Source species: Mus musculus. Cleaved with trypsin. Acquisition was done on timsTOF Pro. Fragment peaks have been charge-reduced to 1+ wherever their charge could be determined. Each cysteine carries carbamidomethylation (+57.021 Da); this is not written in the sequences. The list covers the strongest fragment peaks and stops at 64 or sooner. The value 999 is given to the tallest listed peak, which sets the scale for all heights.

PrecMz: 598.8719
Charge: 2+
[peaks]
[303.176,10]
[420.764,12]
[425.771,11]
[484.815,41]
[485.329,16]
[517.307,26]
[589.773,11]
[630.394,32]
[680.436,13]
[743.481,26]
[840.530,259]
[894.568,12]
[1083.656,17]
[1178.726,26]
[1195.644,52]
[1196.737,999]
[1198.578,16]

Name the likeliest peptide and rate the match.
IDKPILK(hib)AGR
Estimated confidence: high
Lower-ranked matches: none

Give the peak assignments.
y3 = 303.176 | y4 = 517.307 | y5 = 630.394 | y6 = 743.481 | y7 = 840.530 | y7++ = 420.764 | y8++ = 484.815 | y9 = 1083.656 | b6 = 680.436 | b7 = 894.568 | prec = 1196.737

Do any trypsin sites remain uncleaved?
There are none.

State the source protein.
Large ribosomal subunit protein uL2 (Rpl8, P62918), residues 175 to 184.

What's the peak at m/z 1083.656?
You are looking at y9 at m/z 1083.656, which corresponds to the last 9 residues (DKPILKAGR), charge 1+.

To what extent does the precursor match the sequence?
Using the theoretical m/z of 598.8717, one obtains an error of +0.3 ppm.